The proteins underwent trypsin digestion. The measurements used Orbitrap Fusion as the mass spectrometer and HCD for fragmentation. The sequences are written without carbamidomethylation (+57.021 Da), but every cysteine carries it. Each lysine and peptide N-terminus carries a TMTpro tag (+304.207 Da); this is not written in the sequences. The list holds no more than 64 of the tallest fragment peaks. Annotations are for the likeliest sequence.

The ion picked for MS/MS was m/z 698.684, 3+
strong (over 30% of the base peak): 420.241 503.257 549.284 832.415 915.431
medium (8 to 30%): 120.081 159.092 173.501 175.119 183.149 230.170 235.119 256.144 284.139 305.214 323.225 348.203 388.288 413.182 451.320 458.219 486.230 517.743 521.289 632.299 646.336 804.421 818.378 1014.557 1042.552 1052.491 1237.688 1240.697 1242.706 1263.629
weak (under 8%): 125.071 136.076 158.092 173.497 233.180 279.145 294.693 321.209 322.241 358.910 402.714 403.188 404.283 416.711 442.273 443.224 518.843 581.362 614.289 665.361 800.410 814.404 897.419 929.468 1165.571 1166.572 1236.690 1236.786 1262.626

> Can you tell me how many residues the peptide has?
15 residues.

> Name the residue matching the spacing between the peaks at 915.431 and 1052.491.
Observed difference: 137.060. Matching residue: histidine (H). Residue mass: 137.059.

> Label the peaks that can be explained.
175.119 y1 +R, 503.257 y5, 632.299 y6 +E, 818.378 y7 +W, 915.431 y8 +P, 458.219 y8²⁺, 1052.491 y9 +H, 1165.571 y10 +L, 1262.626 y11 +P, 420.241 b1 +D, 549.284 b2 +E, 646.336 b3 +P, 832.415 b4 +W, 929.468 b5 +P, 1042.552 b6 +L, 158.092 y1-NH3, 486.230 y5-NH3, 614.289 y6-H2O, 897.419 y8-H2O, 517.743 y9-H2O²⁺, 814.404 b4-H2O, 521.289 a2, 804.421 a4, 1014.557 a6, 235.119 int HP, 256.144 int PW-CO, 284.139 int PW, 348.203 int PLH, 413.182 int EPW, 159.092 imm W, 305.214 whole tag, 1166.572 y10 iso1

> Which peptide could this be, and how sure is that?
#1 DEPWPLHPWEPGSSR 0.99

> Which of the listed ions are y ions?
y1, y5, y6, y7, y8, y9, y10 and y11.